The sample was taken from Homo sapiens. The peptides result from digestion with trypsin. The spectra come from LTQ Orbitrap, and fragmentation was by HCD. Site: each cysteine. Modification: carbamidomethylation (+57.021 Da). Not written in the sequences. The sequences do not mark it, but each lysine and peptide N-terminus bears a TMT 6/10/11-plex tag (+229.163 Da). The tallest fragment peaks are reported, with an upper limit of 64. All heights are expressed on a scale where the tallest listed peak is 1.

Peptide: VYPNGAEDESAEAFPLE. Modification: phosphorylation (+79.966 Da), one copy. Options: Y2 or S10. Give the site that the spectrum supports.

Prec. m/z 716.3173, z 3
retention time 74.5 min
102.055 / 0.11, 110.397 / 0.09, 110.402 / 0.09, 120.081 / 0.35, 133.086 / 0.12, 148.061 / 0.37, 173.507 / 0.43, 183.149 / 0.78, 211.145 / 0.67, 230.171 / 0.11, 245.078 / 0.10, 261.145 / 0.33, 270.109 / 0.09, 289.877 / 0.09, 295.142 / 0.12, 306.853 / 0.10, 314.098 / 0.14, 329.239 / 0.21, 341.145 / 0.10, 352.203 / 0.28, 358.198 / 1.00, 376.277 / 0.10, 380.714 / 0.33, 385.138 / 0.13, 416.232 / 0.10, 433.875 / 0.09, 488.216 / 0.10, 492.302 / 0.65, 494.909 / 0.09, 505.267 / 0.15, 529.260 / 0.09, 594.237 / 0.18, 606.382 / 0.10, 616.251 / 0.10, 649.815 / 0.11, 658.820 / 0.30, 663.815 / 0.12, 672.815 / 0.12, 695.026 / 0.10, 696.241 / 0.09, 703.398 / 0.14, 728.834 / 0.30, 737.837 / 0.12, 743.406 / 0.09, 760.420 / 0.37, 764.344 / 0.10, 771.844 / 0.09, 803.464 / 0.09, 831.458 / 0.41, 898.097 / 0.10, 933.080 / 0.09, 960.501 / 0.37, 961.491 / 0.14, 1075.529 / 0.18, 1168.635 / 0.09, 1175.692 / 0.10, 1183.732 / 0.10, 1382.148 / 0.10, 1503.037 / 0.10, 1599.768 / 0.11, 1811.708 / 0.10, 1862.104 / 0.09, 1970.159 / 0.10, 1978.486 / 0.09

Modified at S10: VYPNGAEDES(ph)AEAFPLE. What is seen for b2+ at 492.302, b5+ at 760.420 and b6+ at 831.458 fits S10 and does not fit Y2.

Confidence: 99%
Explained peaks: 148.06 -> y1+, 261.15 -> y2+, 358.20 -> y3+, 505.27 -> y4+, 329.24 -> b1+, 492.30 -> b2+, 703.40 -> b4+, 760.42 -> b5+, 831.46 -> b6+, 960.50 -> b7+, 1075.53 -> b8+, 803.46 -> a6+, 102.06 -> E immonium, 120.08 -> F immonium, 230.17 -> cleaved tag